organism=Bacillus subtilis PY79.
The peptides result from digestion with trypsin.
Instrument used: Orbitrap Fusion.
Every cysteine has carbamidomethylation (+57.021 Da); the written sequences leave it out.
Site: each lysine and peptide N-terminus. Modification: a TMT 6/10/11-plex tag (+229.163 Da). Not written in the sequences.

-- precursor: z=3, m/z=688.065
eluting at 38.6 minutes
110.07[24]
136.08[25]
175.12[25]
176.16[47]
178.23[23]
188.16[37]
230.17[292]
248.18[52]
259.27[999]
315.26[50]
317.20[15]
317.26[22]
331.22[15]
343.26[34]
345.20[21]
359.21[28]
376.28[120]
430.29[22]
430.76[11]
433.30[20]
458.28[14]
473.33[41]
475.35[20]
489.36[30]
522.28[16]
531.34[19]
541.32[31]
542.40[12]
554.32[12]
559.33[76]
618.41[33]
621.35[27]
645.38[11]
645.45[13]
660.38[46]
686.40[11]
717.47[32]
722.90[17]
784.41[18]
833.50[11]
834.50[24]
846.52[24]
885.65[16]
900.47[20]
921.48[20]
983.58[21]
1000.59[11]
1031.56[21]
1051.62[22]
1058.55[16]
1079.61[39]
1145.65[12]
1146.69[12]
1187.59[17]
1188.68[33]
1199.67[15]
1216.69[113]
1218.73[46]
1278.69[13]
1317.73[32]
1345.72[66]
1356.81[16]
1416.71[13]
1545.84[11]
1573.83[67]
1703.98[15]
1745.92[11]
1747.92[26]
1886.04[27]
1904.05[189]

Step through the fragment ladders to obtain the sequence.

A neutral mass of 2061.173 Da follows from the precursor at m/z 688.065 with charge 3+.

y ions, from the C-terminus, starting at water plus a proton (19.018):
y1 376.28: +357.26 = K(+229.16)
y2 489.36: +113.08 = L/I
y3 618.41: +129.05 = E
y4 717.47: +99.06 = V
y5 846.52: +129.05 = E
y6 983.58: +137.06 = H
y? 1703.98: +720.40 = an open gap
Whole peptide (MH+) minus the last y ion: 358.20 = E with the terminal +229.16

b series, read from the N-terminus, starting from a proton (1.007):
b1 359.21: +358.20 = E with the terminal +229.16
b2 522.28: +163.07 = Y
b? 1079.61: +557.33 = an open gap
b? 1345.72: +266.11 = possibly E + H (order not shown)
b? 1573.83: +228.11 = possibly D + L/I, or E + V, or M + P (order not shown)
Last b ion to MH+ minus water: 470.34 = possibly K(+229.16) + L/I (order not shown)

Together the steps give EY[gap 557.33]HEVELK, with each open stretch written as its mass. Mass does not tell L from I, so L stands for either.

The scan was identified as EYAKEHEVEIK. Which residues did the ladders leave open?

Gap 557.33 -> AK[TMT6plex]E (557.338)
Whole peptide: calculated 2061.171 Da, measured 2061.173.

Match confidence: 99%
Annotation: y1 376.28; y2 489.36; y3 618.41; y4 717.47; y5 846.52; y6 983.58; y10 1703.98; b1 359.21; b2 522.28; b5 1079.61; b6 1216.69; b7 1345.72; b8²⁺ 722.90; b9 1573.83; a1 331.22; a5 1051.62; a6 1188.68; a7 1317.73; a9 1545.84; immonium H 110.07; immonium Y 136.08; cleaved tag 230.17